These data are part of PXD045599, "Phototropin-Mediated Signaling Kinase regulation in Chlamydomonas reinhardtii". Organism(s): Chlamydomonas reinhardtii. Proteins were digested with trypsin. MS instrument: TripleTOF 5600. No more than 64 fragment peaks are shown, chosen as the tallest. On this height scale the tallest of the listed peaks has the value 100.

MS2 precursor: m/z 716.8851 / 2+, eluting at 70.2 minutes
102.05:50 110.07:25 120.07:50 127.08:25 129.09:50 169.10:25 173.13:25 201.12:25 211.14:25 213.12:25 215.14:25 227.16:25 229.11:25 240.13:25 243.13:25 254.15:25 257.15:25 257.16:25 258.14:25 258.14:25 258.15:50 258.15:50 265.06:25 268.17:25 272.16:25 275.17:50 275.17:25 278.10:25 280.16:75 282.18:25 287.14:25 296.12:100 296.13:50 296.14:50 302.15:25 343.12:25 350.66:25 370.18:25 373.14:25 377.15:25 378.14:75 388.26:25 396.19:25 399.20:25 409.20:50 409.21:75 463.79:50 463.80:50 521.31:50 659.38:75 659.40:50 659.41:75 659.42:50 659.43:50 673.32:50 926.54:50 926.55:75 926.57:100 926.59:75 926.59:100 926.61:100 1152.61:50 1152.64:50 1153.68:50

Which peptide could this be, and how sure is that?
LPS[Phospho]EPAVGLTLQK
Probability: 0.99

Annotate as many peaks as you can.
* 926.57 = y(9)
* 378.14 = b(3)
* 409.21 = b(4)-H3PO4
* 659.41 = y(6)
* 258.15 = y(2)-NH3
* 463.79 = y(9)^2
* 211.14 = b(2)
* 275.17 = y(2)

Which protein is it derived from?
Uncharacterized protein (CHLRE_01g018350v5, A0A2K3E5W8), residues 22 to 34.

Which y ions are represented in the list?
y2, y6 and y9.

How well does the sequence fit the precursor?
The calculated m/z equals 716.8760; accordingly, the error equals +12.7 ppm.